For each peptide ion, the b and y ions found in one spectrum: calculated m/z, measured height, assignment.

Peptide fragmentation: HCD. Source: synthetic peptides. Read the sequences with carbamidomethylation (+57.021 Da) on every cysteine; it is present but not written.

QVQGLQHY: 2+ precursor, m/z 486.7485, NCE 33
182.0812:230 <y1>
228.1343:195 <b2>
280.6450:46 <y4++>
319.1401:999 <y2>
356.1928:34 <b3>
447.1987:126 <y3>
560.2827:80 <y4>
617.3042:655 <y5>
745.3628:161 <y6>
844.4312:46 <y7>

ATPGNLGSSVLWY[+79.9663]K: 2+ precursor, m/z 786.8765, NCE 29
147.1128:30 <y1>
173.0921:20 <b2>
390.1425:190 <y2>
576.2218:170 <y3>
689.3058:110 <y4>
700.8341:999 <y12++>
751.3580:20 <y13++>
788.3743:30 <y5>
875.4063:70 <y6>
962.4383:80 <y7>
1019.4598:280 <y8>
1132.5438:80 <y9>
1246.5868:20 <y10>
1303.6083:80 <y11>
1400.6610:80 <y12>

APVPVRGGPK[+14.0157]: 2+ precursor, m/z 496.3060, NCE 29
169.0972:430 <b2>
258.1812:10 <y2>
268.1656:170 <b3>
315.2027:10 <y3>
362.7269:509 <y7++>
372.2242:30 <y4>
412.2610:160 <y8++>
460.7874:569 <y9++>
464.2867:30 <b5>
528.3253:30 <y5>
627.3937:30 <y6>
724.4464:999 <y7>
734.4308:50 <b8>
823.5148:200 <y8>
920.5676:30 <y9>

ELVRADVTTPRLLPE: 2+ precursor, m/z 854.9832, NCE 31
148.0604:100 <y1>
243.1339:200 <b2>
245.1132:679 <y2>
342.2024:50 <b3>
358.1973:70 <y3>
498.3035:180 <b4>
569.3406:50 <b5>
619.8462:410 <b11++>
676.3882:170 <b12++>
684.3675:889 <b6>
724.4352:260 <y6>
732.9303:629 <b13++>
733.9199:50 <y13++>
781.4567:130 <b14++>
783.4359:70 <b7>
790.4620:999 <y14++>
825.4828:140 <y7>
884.4836:60 <b8>
926.5306:200 <y8>
985.5313:190 <b9>
1025.5990:609 <y9>
1140.6259:120 <y10>
1211.6631:190 <y11>
1351.7692:30 <b12>

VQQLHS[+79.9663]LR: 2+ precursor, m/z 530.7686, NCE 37
175.1190:689 <y1>
228.1343:999 <b2>
288.2030:569 <y2>
296.6338:150 <y4++>
356.1928:440 <b3>
455.2014:130 <y3>
592.2603:130 <y4>
705.3444:150 <y5>